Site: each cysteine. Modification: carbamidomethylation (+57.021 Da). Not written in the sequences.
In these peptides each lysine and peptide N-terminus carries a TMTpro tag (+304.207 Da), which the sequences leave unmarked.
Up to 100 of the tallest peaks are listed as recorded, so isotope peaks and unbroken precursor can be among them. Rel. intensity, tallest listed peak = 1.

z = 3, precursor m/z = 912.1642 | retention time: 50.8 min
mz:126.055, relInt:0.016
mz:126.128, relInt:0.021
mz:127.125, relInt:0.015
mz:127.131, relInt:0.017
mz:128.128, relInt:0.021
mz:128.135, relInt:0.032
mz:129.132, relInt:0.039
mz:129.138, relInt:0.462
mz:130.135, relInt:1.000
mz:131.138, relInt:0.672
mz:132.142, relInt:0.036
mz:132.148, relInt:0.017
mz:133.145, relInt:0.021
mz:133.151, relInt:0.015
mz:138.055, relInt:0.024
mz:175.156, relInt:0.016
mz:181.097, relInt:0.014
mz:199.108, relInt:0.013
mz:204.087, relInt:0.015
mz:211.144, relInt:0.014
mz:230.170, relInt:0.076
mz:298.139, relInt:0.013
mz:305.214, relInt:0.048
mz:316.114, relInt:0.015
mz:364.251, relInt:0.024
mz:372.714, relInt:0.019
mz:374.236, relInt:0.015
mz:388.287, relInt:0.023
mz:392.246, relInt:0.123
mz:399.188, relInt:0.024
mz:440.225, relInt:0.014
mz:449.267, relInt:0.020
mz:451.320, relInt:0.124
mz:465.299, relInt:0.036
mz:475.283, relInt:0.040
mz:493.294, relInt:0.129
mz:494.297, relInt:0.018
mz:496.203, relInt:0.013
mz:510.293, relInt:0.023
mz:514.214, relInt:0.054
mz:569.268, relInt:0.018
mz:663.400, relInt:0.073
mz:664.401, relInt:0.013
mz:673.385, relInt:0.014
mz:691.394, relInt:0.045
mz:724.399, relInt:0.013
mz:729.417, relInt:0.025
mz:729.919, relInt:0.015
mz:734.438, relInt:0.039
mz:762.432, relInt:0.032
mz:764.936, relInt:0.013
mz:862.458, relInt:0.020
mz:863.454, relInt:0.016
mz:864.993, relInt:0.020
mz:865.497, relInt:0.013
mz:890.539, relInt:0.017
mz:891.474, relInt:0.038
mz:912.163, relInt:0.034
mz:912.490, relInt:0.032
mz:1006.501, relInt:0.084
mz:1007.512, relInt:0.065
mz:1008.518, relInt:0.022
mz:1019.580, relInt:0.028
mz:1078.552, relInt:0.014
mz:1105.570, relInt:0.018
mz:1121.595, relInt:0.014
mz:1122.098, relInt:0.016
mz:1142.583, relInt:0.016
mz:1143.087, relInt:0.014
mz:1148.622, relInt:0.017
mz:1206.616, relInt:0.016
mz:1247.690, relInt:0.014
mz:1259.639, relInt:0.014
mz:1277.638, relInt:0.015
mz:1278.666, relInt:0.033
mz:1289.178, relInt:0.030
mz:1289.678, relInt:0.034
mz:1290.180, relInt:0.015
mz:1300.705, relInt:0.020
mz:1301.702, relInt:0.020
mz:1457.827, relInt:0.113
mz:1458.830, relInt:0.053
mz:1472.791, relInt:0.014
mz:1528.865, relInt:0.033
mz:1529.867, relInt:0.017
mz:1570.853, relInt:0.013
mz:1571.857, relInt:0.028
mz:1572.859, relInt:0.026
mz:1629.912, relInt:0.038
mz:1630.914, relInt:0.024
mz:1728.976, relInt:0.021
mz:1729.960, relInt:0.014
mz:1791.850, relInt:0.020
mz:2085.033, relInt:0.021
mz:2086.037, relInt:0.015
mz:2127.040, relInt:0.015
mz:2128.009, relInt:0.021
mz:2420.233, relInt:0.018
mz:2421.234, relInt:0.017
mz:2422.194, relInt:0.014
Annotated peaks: 130.135 -> reporter ion | 131.138 -> reporter ion | 129.138 -> reporter ion | 493.294 -> b2 | 451.320 -> y1 | 392.246 -> b1 | 1457.827 -> y10 | 1006.501 -> b7 | 663.400 -> y3 | 1007.512 -> b7 isotope | 514.214 -> internal PTAED | 1458.830 -> y10 isotope | 305.214 -> whole tag | 691.394 -> b4 | 475.283 -> b2-H2O | 734.438 -> y4 | 129.132 -> reporter ion | 1629.912 -> y12 | 891.474 -> b6 | 465.299 -> a2 | 132.142 -> reporter ion | 912.163 -> p+++ | 1528.865 -> y11 | 128.135 -> reporter ion | 762.432 -> b5 | 912.490 -> p+++ isotope | 1019.580 -> y6 | 729.417 -> y10++ | 399.188 -> internal PTAE | 364.251 -> a1 | 1630.914 -> y12 isotope | 510.293 -> y6++ | 1008.518 -> b7 2nd isotope | 133.145 -> reporter ion | 126.128 -> reporter ion | 128.128 -> reporter ion | 1728.976 -> y13 | 864.993 -> y13++ | 1105.570 -> b8 | 494.297 -> b2 isotope | 132.148 -> reporter ion | 1529.867 -> y11 isotope | 127.131 -> reporter ion | 1148.622 -> y7 | 890.539 -> y5 | 1142.583 -> b19++ | 1122.098 -> y18++ isotope | 1206.616 -> b9 | 316.114 -> internal AED | 133.151 -> reporter ion | 729.919 -> y10++ isotope | 127.125 -> reporter ion | 1143.087 -> b19++ isotope | 673.385 -> b4-H2O | 1259.639 -> b10-H2O | 1121.595 -> y18++ | 211.144 -> internal PL | 181.097 -> internal TP-H2O | 1247.690 -> y8 | 440.225 -> internal RAPD | 764.936 -> y11++ | 865.497 -> y13++ isotope | 664.401 -> y3 isotope | 199.108 -> internal TP | 724.399 -> internal PLVEER
Sequences that fit: {"STPTAEDVTAPLVEERAPDK": 0.99}
PTMs: only the fixed ones
Formula: C106[13C]14H198N26[15N]4O41
From protein: Microtubule-associated protein tau (Mapt, P19332)
Taxon: Rattus norvegicus
Order not shown by the fragments: P3-T4, P11-L12, P18-D19

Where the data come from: The sample under study is from Rattus norvegicus. Conditions of this sample: material: whole brain. Digested with trypsin. These are HCD spectra acquired on Orbitrap Fusion.